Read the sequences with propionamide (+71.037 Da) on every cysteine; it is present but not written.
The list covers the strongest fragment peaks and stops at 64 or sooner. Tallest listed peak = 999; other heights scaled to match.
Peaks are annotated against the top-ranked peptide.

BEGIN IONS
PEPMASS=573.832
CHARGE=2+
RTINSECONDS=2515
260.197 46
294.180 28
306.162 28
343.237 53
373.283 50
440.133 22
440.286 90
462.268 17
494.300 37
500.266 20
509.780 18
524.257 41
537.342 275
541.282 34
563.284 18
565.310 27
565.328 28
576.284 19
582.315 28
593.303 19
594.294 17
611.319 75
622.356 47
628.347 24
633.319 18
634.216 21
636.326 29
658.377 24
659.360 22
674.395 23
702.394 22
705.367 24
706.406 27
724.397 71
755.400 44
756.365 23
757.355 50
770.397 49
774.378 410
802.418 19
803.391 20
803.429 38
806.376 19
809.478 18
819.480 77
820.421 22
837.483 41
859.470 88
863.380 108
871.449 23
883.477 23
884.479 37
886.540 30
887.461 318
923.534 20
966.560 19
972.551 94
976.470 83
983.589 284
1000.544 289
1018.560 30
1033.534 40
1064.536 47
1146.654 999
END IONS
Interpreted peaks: 260.20 y2; 373.28 y3; 565.31 parent-NH3^2; 611.32 int(PIRED); 724.40 int(PIREDL); 756.37 b6-H2O; 757.36 b6-NH3; 774.38 b6; 859.47 a7; 886.54 y7; 887.46 b7; 966.56 y8-NH3; 972.55 a8; 983.59 y8; 1000.54 b8; 1146.65 parent
Candidate sequences:
* YPIREDLLK	very high, 99%
PTMs: none | Molecular formula: C53H87N13O15 | Theoretical neutral mass: 1145.6445 Da | Share of listed intensity explained: 61% | Cleavages seen: 5 of 8 | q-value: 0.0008

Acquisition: Origin (species): Homo sapiens. The proteins were cleaved with trypsin. Source instrument: timsTOF Pro.